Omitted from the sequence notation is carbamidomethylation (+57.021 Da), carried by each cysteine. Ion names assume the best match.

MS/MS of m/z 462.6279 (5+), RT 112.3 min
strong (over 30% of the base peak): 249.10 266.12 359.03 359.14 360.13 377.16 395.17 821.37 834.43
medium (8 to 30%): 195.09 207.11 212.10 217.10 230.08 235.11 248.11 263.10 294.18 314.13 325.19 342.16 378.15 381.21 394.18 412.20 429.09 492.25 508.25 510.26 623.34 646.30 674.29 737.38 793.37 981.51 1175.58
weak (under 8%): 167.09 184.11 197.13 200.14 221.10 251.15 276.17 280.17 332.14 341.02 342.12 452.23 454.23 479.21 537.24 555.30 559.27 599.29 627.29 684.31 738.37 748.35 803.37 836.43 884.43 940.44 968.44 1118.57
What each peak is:
y2 +FK	294.18
y3 +S	381.21
y4 +E	510.26
y5 +I	623.34
y6 +N	737.38
y7 +P	834.43
y8 +F	981.51
y9 +H	1118.57
y10 +G	1175.58
b2 +HQ	266.12
b3 +E	395.17
b4 +I	508.25
y2-H2O	276.17
y4-H2O	492.25
b2-H2O	248.11
b2-NH3	249.10
b3-H2O	377.16
internal HG-CO	167.09
internal PN-CO	184.11
internal HG	195.09
internal SF-CO	207.11
internal PN	212.10
internal SF-H2O	217.10
internal DN	230.08
internal SF	235.11
internal LH	251.15
internal FD	263.10
internal PNI	325.19
internal GHF	342.16
internal HGHF	479.21
Match: HQEIFDNLHGHFPNIESFK
Chance of being right: 99%
Share of listed intensity explained: 64% | Bonds covered: 12 of 18 | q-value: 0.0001 | Measured neutral mass: 2308.103 Da

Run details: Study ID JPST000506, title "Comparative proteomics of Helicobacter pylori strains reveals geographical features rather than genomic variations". Digestion was done with trypsin.